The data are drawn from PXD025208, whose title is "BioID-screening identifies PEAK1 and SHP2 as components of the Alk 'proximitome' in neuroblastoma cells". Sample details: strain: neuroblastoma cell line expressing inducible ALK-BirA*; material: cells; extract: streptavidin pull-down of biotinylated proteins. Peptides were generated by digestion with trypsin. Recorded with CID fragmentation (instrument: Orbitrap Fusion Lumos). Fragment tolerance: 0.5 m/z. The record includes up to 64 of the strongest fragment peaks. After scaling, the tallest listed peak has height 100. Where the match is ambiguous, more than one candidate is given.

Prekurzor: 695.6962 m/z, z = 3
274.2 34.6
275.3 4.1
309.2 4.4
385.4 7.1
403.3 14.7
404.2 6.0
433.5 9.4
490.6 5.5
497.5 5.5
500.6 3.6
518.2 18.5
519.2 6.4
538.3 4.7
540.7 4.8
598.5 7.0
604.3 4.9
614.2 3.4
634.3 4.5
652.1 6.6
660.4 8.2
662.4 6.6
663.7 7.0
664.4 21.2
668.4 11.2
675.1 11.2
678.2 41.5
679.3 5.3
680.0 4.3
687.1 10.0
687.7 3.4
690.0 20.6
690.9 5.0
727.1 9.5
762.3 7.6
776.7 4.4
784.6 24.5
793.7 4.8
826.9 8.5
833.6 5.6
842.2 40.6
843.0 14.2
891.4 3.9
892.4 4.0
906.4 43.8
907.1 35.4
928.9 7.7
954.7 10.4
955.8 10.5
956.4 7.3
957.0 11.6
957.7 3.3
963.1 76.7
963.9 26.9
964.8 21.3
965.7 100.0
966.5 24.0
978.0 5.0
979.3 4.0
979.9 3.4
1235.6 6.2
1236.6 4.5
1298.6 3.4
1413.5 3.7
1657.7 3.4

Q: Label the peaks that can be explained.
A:
* 274.2 = y2 +VR
* 403.3 = y3 +E
* 518.2 = y4 +D
* 762.3 = y6 +ED
* 891.4 = y7 +E
* 826.9 = y11++
* 490.6 = b3++ +(tmtpro)-QK(tmtpro)N
* 662.4 = b6++ +TNE
* 727.1 = b7++ +E
* 784.6 = b8++ +D
* 842.2 = b9++ +D
* 906.4 = b10++ +E
* 955.8 = b11++ +V
* 433.5 = b2++ or b1
* 690.0 = precursor-H2O+++
* 519.2 = y4 13C

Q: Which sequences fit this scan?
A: (tmtpro)-QK(tmtpro)NTNEEDDEVR
P(correct): 0.99
Not ruled out: none

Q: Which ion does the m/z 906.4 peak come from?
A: m/z 906.4, ion b10++, the first 10 residues (QKNTNEEDDE), charge 2+.

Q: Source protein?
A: Double-strand break repair protein MRE11 (MRE11, P49959), residues 509 to 520.

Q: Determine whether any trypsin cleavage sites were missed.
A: missed=1; after K2.